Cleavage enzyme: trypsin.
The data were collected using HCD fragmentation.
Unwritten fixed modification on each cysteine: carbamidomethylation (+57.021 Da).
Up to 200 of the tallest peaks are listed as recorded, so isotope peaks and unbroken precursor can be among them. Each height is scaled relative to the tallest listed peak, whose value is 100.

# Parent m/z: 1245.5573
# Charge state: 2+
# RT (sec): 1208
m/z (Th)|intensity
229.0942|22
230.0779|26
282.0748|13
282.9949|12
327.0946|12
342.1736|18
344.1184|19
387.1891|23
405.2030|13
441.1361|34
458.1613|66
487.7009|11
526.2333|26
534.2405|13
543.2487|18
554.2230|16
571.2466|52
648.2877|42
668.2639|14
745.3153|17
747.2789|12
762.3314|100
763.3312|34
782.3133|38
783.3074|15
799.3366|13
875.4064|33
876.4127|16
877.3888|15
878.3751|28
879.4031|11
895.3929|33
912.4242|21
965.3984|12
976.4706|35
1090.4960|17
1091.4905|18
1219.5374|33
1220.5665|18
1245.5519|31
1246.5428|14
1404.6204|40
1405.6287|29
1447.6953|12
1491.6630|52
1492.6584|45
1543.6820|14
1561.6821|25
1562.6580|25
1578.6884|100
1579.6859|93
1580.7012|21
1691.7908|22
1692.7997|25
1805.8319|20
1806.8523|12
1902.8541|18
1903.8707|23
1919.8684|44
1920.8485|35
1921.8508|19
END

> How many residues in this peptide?
Its length is 22 residues.

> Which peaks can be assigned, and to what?
405.20 [y3 +EEK]; 534.24 [y4 +E]; 648.29 [y5 +N]; 762.33 [y6 +N]; 875.41 [y7 +I]; 976.47 [y8 +T]; 1090.50 [y9 +N]; 1219.54 [y10 +E]; 1404.62 [y12 +GQ]; 1491.66 [y13 +S]; 1578.69 [y14 +S]; 1691.79 [y15 +L]; 1805.83 [y16 +N]; 1919.87 [y17 +N]; 230.08 [b2 +ND]; 344.12 [b3 +N]; 458.16 [b4 +N]; 571.25 [b5 +I]; 799.34 [b7 +NN]; 912.42 [b8 +L]; 387.19 [y3-H2O]; 745.32 [y6-NH3]; 1561.68 [y14-NH3]; 1902.85 [y17-NH3]; 327.09 [b3-NH3]; 441.14 [b4-NH3]; 554.22 [b5-NH3]; 668.26 [b6-NH3]; 782.31 [b7-NH3]; 895.39 [b8-NH3]; 1245.55 [parent++]; 229.09 [NN internal]; 763.33 [y6 isotope]; 876.41 [y7 isotope]; 1091.49 [y9 isotope]; 1405.63 [y12 isotope]; 1492.66 [y13 isotope]; 1579.69 [y14 isotope]; 1580.70 [y14 2nd isotope]; 1692.80 [y15 isotope]; 1903.87 [y17-NH3 isotope]

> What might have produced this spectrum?
NDNNINNLSSGQENTINNEEEK [99%]

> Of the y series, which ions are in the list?
y3, y4, y5, y6, y7, y8, y9, y10, y12, y13, y14, y15, y16 and y17.

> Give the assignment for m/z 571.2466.
m/z 571.2466 is labelled b5, which refers to the first 5 residues (NDNNI), charge 1+.

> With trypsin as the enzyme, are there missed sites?
There are none.

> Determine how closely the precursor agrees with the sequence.
m/z calculated: 1245.5524. Resulting error: +3.9 ppm.